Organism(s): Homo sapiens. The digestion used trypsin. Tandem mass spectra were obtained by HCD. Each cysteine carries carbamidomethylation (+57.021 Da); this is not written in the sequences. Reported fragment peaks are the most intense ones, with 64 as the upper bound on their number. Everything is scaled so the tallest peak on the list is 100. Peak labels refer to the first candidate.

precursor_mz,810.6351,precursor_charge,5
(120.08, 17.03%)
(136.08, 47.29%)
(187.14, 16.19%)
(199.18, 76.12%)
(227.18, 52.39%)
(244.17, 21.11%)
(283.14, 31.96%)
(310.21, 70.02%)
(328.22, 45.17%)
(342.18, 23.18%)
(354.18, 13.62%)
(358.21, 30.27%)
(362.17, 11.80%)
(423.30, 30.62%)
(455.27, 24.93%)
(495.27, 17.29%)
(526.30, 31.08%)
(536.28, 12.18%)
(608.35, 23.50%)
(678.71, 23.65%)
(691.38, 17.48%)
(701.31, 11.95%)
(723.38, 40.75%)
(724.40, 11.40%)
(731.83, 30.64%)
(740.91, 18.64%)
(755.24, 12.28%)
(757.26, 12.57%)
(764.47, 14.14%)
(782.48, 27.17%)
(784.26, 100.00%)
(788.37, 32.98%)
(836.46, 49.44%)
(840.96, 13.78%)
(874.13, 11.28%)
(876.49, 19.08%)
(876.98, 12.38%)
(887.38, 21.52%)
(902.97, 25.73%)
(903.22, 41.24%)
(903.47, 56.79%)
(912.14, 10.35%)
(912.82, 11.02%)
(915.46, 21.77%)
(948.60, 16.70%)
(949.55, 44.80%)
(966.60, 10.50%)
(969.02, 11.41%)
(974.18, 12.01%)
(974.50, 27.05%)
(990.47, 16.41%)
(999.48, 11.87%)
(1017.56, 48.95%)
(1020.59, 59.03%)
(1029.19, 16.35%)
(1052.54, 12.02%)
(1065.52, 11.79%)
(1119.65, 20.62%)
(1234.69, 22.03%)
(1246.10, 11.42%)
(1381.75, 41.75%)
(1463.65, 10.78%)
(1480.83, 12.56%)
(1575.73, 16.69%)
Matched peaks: 244.17 (y2+), 358.21 (y3+), 495.27 (y4+), 608.35 (y5+), 723.38 (y6+), 836.46 (y7+), 949.55 (y8+), 1020.59 (y9+), 1119.65 (y10+), 1234.69 (y11+), 1381.75 (y12+), 691.38 (y12++), 1480.83 (y13+), 740.91 (y13++), 840.96 (y15++), 876.49 (y16++), 969.02 (y18++), 1017.56 (y19++), 678.71 (y19+++), 912.14 (y26+++), 974.18 (y28+++), 227.18 (b2+), 328.22 (b3+), 782.48 (b7+), 966.60 (b9+), 310.21 (b3-H2O+), 423.30 (b4-H2O+), 764.47 (b7-H2O+), 948.60 (b9-H2O+), 199.18 (a2+), 283.14 (int(PGQ)), 342.18 (int(PPF)), 354.18 (int(PGQA)), 362.17 (int(VFD)), 455.27 (int(IPPF)), 526.30 (int(PPFLA)), 120.08 (immonium F), 136.08 (immonium Y)
Sequence: IITIPPFLAYGEDGDGKDIPGQASLVFDVALLDLHNPK
Estimated probability: 99%
Next best: n/a
PTMs: none; Elemental formula: C187H290N44O56; Monoisotopic mass: 4048.1197 Da; Error: +4.8 ppm; Share of listed intensity explained: 66%; Backbone bonds with an ion: 22 of 37; From protein: Peptidyl-prolyl cis-trans isomerase FKBP9 (FKBP9, O95302); Precursor neutral mass: 4048.139 Da; Residues the ladder does not order: I4-F7, L8-A9, G11-E12, D13-I19, G21-Q22, S24-L25, P37-K38